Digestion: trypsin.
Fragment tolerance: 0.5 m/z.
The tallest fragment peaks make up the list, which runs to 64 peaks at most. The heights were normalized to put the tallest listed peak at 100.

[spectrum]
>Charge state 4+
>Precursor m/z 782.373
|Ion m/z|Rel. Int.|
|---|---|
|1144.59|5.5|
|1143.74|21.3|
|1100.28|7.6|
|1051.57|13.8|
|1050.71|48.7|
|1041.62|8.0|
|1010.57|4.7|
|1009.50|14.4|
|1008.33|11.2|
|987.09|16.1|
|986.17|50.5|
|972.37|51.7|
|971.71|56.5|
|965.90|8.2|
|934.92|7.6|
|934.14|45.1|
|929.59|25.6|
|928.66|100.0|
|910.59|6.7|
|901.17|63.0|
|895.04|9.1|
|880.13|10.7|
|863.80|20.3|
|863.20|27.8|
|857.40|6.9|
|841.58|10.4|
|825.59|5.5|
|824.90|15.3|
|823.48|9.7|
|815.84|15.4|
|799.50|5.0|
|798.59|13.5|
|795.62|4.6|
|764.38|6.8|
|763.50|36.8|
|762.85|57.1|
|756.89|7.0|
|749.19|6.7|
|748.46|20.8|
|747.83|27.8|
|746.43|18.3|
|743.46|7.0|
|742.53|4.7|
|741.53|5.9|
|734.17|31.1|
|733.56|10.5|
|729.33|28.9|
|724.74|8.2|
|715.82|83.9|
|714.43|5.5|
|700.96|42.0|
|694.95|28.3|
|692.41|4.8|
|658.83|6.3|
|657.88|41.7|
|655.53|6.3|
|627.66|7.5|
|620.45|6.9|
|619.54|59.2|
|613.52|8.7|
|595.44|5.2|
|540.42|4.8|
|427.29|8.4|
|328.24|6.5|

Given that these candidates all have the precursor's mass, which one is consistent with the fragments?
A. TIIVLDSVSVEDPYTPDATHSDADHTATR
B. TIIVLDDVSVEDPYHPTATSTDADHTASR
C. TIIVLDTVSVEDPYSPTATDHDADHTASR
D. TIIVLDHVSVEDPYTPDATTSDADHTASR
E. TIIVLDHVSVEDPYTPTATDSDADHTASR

A, peptide TIIVLDSVSVEDPYTPDATHSDADHTATR. Tally of matched b and y ions: 26 for A, 13 for B, 15 for C, 13 for D and 13 for E.

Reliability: very high, 99%
Peak labels: 928.66 is y17++ or b9+, 901.17 is y25+++, 619.54 is y17+++, 762.85 is y21+++, 971.71 is y27+++, 986.17 is y18++, 1050.71 is y19++, 934.14 is y26+++, 700.96 is y19+++, 657.88 is y18+++, 747.83 is y14++, 863.20 is y24+++, 1143.74 is y21++, 824.90 is y23+++, 798.59 is y15++, 880.13 is y16++, 841.58 is b8+, 823.48 is b8-H2O+, 427.29 is b4+, 1041.62 is y19-H2O++, 1100.28 is y20++, 910.59 is b9-H2O+, 328.24 is b3+, 655.53 is b6+, 714.43 is a7+, 540.42 is b5+